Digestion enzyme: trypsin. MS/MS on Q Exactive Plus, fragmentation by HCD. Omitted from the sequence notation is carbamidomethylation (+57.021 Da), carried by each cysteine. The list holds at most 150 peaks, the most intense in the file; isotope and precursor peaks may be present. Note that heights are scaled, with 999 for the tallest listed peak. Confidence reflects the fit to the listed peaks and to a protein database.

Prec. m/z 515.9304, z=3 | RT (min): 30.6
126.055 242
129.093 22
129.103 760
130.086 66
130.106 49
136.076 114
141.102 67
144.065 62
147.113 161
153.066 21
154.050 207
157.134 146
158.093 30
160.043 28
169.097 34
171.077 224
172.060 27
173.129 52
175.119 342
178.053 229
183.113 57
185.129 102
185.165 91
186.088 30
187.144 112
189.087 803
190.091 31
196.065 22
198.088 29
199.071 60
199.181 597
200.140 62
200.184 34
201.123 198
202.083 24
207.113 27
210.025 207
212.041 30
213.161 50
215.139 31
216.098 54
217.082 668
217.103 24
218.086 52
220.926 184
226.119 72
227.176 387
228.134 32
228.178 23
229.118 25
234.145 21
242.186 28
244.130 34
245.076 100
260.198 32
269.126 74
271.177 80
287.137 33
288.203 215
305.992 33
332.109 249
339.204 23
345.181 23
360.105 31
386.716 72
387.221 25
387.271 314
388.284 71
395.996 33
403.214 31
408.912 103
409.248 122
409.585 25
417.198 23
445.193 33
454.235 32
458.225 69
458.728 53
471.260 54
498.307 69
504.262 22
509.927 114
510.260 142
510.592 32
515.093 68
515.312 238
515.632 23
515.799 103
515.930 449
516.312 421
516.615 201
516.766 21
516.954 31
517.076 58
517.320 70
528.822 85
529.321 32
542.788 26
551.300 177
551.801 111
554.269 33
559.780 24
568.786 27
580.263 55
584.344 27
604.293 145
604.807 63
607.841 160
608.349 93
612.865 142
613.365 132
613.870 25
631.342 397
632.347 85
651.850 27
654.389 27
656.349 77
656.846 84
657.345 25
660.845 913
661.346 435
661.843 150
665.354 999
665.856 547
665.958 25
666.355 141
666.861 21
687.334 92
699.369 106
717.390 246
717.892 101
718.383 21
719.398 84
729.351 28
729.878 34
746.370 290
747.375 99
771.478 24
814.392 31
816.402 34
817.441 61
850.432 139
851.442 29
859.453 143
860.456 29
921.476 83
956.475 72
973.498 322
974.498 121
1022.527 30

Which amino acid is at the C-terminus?
It is arginine (R).

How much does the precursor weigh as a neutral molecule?
1544.769 Da, calculated as (m/z − 1.00728) × 3.

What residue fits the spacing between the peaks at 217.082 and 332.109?
Measured gap 115.027 versus residue mass 115.027: a match to aspartate (D).

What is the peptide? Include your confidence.
SEDLKNLDDEVIR (prob. 99%)

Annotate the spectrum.
175.119 y1, 288.203 y2, 387.271 y3, 631.342 y5, 746.370 y6, 859.453 y7, 973.498 y8, 551.300 y9 2+, 607.841 y10 2+, 665.354 y11 2+, 729.878 y12 2+, 217.082 b2, 332.109 b3, 445.193 b4, 687.334 b6, 458.225 b8 2+, 580.263 b10 2+, 158.093 y1-NH3, 271.177 y2-NH3, 498.307 y4-H2O, 956.475 y8-NH3, 542.788 y9-NH3 2+, 656.349 y11-H2O 2+, 656.846 y11-NH3 2+, 199.071 b2-H2O, 189.087 a2, 417.198 a4, 509.927 p-H2O 3+, 510.260 p-NH3 3+, 515.930 p 3+, 185.165 int(VI-CO), 200.140 int(NL-CO), 201.123 int(DL-CO), 213.161 int(VI), 228.134 int(NL), 229.118 int(DL), 242.186 int(LK), 245.076 int(ED), 360.105 int(DDE), 471.260 int(DLKN), 190.091 a2 13C, 218.086 b2 13C, 458.728 b8 2+ 13C, 510.592 p-NH3 3+ 13C, 551.801 y9 2+ 13C, 608.349 y10 2+ 13C, 632.347 y5 13C, 657.345 y11-NH3 2+ 13C, 665.856 y11 2+ 13C, 666.355 y11 2+ 13C2, 666.861 y11 2+ 13C3, 747.375 y6 13C, 860.456 y7 13C, 974.498 y8 13C
Likely also present: ILIANTAMDTDKIK [z=3] - 147.113 y1, 227.176 b2, 260.198 y2, 719.398 y6, 850.432 y7, 921.476 y8, 1022.527 y9